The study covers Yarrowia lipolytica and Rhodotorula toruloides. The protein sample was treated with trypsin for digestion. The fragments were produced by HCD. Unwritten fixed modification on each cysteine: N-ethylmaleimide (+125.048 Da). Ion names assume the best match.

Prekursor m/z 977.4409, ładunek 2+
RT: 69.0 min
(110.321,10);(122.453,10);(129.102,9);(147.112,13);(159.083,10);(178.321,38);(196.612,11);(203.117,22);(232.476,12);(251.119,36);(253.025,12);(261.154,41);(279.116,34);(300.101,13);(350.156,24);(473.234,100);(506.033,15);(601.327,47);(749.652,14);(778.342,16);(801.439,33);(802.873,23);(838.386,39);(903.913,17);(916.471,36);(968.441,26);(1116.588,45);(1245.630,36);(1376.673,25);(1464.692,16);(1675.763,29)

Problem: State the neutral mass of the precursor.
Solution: The neutral mass is 1952.867 Da, from (m/z − 1.00728) × 2.

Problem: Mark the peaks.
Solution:
ion	m/z
y1 +K	147.11
y2 +N	261.15
y4 +PD	473.23
y5 +K	601.33
y7 +SI	801.44
y8 +D	916.47
y10 +SL	1116.59
y11 +E	1245.63
y12 +M	1376.67
y13++ +C	802.87
y14 +A	1675.76
y14++	838.39
y15++ +M	903.91
b2 +FM	279.12
b3 +A	350.16
y1-H2O	129.10
a2	251.12
parent-H2O++	968.44
internal-AC	300.10

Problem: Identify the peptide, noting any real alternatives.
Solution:
* FMACMESLDSIKPDNK [0.99]

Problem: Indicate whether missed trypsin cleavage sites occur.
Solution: No, none.

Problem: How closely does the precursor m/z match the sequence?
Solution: That is an error of -0.5 ppm, since the calculated m/z is 977.4414.

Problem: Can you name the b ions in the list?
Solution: b2 and b3.

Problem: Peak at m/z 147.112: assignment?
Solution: m/z 147.112: y1, the last residue (K), charge 1+.